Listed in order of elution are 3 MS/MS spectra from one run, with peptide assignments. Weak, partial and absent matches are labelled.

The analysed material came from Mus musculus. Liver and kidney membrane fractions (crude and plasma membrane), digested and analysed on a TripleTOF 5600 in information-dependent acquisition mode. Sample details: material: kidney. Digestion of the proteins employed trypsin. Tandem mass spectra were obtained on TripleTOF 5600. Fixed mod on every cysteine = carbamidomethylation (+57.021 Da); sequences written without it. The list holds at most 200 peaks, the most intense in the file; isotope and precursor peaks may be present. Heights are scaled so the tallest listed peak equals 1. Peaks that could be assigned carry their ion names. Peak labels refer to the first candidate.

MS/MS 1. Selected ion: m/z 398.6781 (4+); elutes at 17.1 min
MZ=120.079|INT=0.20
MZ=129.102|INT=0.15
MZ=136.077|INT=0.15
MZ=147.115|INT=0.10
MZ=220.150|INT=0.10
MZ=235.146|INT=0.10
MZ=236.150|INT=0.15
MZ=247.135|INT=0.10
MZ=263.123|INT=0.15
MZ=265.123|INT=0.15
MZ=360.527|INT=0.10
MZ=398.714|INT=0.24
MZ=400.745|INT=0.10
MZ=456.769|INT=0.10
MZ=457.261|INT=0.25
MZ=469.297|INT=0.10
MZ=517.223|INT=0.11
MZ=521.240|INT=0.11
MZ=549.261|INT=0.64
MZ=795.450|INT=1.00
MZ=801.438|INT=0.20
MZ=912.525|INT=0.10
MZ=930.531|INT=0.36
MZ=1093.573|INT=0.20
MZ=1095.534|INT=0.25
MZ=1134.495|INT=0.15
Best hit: not identified
Neutral mass: 1590.683 Da

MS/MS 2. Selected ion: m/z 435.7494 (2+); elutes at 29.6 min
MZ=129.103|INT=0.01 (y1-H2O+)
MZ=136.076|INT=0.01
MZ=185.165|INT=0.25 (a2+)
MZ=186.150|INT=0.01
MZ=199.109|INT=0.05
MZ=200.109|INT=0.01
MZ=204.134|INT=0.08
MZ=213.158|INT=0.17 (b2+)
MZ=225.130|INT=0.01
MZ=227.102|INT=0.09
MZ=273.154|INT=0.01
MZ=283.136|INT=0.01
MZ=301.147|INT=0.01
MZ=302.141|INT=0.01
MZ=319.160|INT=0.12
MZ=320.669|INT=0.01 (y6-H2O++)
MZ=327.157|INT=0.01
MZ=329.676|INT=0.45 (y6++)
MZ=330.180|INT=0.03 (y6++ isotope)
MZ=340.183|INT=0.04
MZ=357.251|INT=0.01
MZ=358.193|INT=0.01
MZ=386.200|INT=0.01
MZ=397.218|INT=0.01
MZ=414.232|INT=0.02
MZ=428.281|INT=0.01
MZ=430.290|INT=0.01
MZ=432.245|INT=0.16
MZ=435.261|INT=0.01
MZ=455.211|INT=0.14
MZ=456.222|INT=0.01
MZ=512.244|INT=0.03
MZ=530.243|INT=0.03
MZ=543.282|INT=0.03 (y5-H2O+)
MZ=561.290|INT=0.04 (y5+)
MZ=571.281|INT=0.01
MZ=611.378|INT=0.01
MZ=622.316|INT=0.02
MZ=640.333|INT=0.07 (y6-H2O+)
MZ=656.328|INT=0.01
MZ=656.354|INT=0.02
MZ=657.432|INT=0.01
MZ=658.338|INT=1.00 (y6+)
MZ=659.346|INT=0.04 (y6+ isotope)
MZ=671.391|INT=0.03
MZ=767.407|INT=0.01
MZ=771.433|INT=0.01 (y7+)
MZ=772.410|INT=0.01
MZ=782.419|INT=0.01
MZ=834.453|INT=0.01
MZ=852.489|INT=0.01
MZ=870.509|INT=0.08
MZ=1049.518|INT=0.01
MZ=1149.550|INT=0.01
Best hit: VLPPSTEK (55%); or something else (45%)
Neutral mass: 869.484 Da

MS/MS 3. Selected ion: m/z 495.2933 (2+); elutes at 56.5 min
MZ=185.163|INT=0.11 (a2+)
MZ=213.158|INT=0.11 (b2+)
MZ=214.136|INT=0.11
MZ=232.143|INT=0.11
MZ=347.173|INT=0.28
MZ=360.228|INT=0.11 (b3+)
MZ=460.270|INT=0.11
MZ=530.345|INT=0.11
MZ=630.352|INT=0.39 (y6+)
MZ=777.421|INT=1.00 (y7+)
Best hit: LVFPTDAVK (35%); or something else (65%)
Neutral mass: 988.572 Da